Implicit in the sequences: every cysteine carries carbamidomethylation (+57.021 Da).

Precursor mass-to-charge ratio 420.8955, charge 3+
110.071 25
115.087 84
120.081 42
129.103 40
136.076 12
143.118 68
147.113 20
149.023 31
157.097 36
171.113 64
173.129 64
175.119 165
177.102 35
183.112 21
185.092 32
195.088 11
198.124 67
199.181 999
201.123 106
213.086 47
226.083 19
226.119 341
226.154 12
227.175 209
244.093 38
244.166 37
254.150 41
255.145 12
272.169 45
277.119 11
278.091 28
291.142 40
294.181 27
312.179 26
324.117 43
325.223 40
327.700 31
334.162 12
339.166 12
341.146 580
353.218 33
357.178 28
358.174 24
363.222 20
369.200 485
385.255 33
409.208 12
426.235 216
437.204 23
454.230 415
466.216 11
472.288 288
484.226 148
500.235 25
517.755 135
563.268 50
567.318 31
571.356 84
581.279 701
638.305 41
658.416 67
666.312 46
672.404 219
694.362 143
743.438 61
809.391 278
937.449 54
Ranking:
1) LIPQDIPDGHR (0.99)
Molecular formula: C55H89N17O17
Calculated monoisotopic mass: 1259.6622 Da
Cleavages seen: 9 of 10
Protein: Protein FAM117B (FAM117B, Q6P1L5)
Position in protein: 367-377
Stretches of unproven order: none
Ions assigned:
110.07,H immonium
175.12,y1
185.09,int(PD-CO)
195.09,int(GH)
198.12,int(PQ-CO)
199.18,a2
213.09,int(PD)
226.12,int(PQ)
227.18,b2
244.09,int(QD)
291.14,y5(2+)
312.18,y2
341.15,int(PQD)
357.18,int(QDI)
369.20,y3
454.23,int(IPQD)
466.22,y4-H2O
484.23,y4
517.76,y9(2+)
563.27,y5-H2O
567.32,b5
581.28,y5
666.31,int(PQDIPD)
694.36,y6
809.39,y7
937.45,y8

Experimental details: This sample is of Homo sapiens origin. These are HCD spectra.